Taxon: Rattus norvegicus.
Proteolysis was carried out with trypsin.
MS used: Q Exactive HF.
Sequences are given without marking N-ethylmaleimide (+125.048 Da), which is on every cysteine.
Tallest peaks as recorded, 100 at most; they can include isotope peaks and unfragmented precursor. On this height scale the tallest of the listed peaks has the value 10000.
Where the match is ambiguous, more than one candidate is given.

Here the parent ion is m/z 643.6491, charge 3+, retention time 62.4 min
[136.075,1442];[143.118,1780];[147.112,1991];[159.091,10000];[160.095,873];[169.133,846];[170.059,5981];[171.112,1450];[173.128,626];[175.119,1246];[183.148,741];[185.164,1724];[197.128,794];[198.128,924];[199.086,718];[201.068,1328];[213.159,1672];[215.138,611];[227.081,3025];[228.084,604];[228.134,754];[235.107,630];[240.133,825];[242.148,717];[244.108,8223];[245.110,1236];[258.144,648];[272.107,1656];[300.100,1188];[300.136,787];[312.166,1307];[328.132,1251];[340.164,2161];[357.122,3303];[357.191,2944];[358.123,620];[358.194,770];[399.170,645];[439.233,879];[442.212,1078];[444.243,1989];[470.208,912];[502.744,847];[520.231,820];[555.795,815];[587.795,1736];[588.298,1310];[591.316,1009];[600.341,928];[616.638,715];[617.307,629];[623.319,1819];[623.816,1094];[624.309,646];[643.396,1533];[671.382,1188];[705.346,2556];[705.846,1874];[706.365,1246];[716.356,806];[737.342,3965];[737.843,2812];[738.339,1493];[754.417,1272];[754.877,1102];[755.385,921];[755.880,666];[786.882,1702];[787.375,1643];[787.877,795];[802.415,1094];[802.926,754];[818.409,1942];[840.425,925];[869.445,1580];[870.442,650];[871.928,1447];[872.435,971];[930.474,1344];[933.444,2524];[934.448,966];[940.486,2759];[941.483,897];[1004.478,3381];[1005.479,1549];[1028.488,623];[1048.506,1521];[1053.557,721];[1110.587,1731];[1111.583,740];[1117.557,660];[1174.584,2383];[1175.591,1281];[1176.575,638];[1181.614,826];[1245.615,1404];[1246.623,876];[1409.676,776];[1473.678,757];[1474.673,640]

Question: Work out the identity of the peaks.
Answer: y1 +K 147.11, y4 +PAE 444.24, y5 +R 600.34, y6 +A 671.38, y7 +M(ox) 818.41, y8 +D 933.44, y9 +A 1004.48, y9 2+ 502.74, y10 +L 1117.56, y11 +G 1174.58, y11 2+ 587.80, y12 +A 1245.62, y12 2+ 623.32, y13 +C 1473.68, y13 2+ 737.34, y14 2+ +V 786.88, y16 2+ +GL 871.93, b2 +WG 244.11, b3 +L 357.19, y2-H2O 258.14, y7-CH4SO 754.42, y8-CH4SO 869.45, y9-CH4SO 940.49, y11-CH4SO 1110.59, y11-CH4SO 2+ 555.80, y12-CH4SO 2+ 591.32, y13-CH4SO 1409.68, y13-CH4SO 2+ 705.35, y14-CH4SO 2+ 754.88, GL-CO internal 143.12, GL internal 171.11, LV-CO internal 185.16, LV internal 213.16, AGL internal 242.15, CA-CO internal 272.11, CA internal 300.10, VC-CO internal 300.14, VC internal 328.13, CAG internal 357.12, VCA internal 399.17, CAGL internal 470.21, imm W 159.09, imm W iso1 160.10, b2 iso1 245.11, CAG internal iso1 358.12, b3 iso1 358.19, y11 2+ iso1 588.30, y12 2+ iso1 623.82, y13-CH4SO 2+ iso1 705.85, y13 2+ iso1 737.84, y13 2+ iso2 738.34, y14-CH4SO 2+ iso1 755.39, y14-CH4SO 2+ iso2 755.88, y8-CH4SO iso1 870.44, y16 2+ iso1 872.44, y8 iso1 934.45, y9-CH4SO iso1 941.48, y9 iso1 1005.48, y11-CH4SO iso1 1111.58, y11 iso1 1175.59, y12 iso1 1246.62, y13 iso1 1474.67

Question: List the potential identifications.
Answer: WGLVCAGLADM(ox)ARPAEK - very high, 99%